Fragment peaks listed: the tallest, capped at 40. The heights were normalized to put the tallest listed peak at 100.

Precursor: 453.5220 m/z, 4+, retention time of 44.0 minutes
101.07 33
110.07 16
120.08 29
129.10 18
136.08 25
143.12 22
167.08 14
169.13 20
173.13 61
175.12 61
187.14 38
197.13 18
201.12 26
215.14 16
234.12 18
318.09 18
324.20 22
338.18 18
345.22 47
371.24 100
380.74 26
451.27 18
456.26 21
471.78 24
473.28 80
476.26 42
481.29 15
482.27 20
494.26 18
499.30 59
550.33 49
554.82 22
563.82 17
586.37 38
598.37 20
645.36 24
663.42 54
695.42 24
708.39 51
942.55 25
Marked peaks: 101.07 [immonium Q], 110.07 [immonium H], 175.12 [y(1)], 345.22 [y(3)], 456.26 [y(4)-NH3], 471.78 [b(8)^2+], 473.28 [y(4)], 476.26 [b(4)-H2O], 554.82 [b(10)-H2O^2+], 563.82 [b(10)^2+], 586.37 [y(5)], 942.55 [b(8)]
Call: LKDHHLVVPSVLQGLR, probability 0.90
Mods: none
Chemical formula: C82H139N25O21
Theoretical neutral mass: 1810.0577 Da
Intensity explained: 34%
Bond coverage: 6 of 15
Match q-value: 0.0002
Source protein: MMS19 nucleotide excision repair protein homolog (Mms19, Q9D071)
Precursor neutral mass: 1810.059 Da
Order not shown by the fragments: L1-V8, P9-S10, G14-L15
Probably mixed in: ISHLVLPVQPVR, charge 3, m/z 453.28; its peaks: 201.12 [b(2)], 338.18 [b(3)], 371.24 [y(3)], 451.27 [b(4)], 499.30 [y(4)], 550.33 [b(5)], 598.37 [y(5)], 663.42 [b(6)], 695.42 [y(6)]

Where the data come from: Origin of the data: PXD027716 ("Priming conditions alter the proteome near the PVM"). The origin of the sample is Mus musculus. Methanol-fixed infected cells (2 h post-infection) stained for GBP2 and T. gondii; AutoSTOMP 2-photon photo-biotinylation of target regions; urea/SDS lysis, streptavidin bead enrichment, SDS elution, trypsin digestion; label-free LC-MS/MS on Q Exactive HF. Experimental condition: strain: T. gondii ME49 expressing GFP and luciferase; material: bone marrow-derived dendritic cells; treatment: Toxoplasma gondii infection; time: 2 h post-infection. The protease used was trypsin. Measured on Q Exactive HF (HCD).